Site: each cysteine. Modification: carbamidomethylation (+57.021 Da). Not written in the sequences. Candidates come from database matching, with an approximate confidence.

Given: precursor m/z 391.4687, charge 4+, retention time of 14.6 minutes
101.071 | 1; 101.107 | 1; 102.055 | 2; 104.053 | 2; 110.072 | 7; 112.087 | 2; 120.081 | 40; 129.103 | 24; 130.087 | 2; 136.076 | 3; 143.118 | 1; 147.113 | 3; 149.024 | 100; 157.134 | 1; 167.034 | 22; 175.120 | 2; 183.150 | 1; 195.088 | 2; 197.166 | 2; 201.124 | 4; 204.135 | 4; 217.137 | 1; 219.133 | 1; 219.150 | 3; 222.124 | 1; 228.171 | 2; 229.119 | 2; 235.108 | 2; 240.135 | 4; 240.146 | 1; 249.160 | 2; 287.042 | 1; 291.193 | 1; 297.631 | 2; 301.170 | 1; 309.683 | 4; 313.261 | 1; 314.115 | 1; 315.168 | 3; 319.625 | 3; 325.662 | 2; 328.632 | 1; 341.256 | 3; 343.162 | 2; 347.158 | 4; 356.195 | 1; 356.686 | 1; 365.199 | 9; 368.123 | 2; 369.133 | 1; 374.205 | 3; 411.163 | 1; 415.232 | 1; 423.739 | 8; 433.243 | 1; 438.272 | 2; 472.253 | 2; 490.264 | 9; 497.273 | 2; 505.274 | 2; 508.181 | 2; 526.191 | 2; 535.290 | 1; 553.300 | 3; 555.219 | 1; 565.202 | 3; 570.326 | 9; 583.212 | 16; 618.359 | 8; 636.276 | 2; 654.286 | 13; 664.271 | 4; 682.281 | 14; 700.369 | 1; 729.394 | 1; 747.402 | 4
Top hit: KVINDFVEKGTQGK, very strong, 99%
PTMs: none | Monoisotopic mass: 1561.8464 Da | Precursor mass error: -0.5 ppm | Intensity explained: 39% | Bond coverage: 10 of 13
Ions assigned:
m/z 101.07: Imm-Q
m/z 101.11: a1
m/z 102.06: Imm-E
m/z 120.08: Imm-F
m/z 129.10: y1-H2O
m/z 130.09: y1-NH3
m/z 147.11: y1
m/z 204.14: y2
m/z 219.15: b4-H2O++
m/z 228.17: b2
m/z 301.17: y6-NH3++
m/z 309.68: y6++
m/z 313.26: a3
m/z 315.17: y3-NH3
m/z 341.26: b3
m/z 343.16: int(IND)
m/z 365.20: y7-H2O++
m/z 374.21: y7++
m/z 415.23: y4-H2O
m/z 423.74: y8++
m/z 433.24: y4
m/z 438.27: b4-NH3
m/z 472.25: y5-H2O
m/z 490.26: y5
m/z 497.27: y9++
m/z 553.30: b5-NH3
m/z 570.33: b5
m/z 618.36: y6
m/z 700.37: b6-NH3
m/z 729.39: y7-H2O
m/z 747.40: y7

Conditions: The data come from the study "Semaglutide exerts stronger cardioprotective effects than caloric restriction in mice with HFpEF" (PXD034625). Sample species: Mus musculus. Aged female mice were fed a high-fat diet with angiotensin II infusion to model HFpEF, then treated with semaglutide, vehicle or pair feeding, and compared with chow controls. Left ventricle and plasma proteomes were measured. Proteins from plasma digested with trypsin, peptides fractionated offline (Dionex Ultimate 3000), separated by Easy-nLC 1200 and measured on Orbitrap Exploris 480 or Q Exactive HF; DDA library runs, DIA for samples. Experimental condition: material: blood plasma. The protease here was trypsin. Fragment ions were generated by HCD.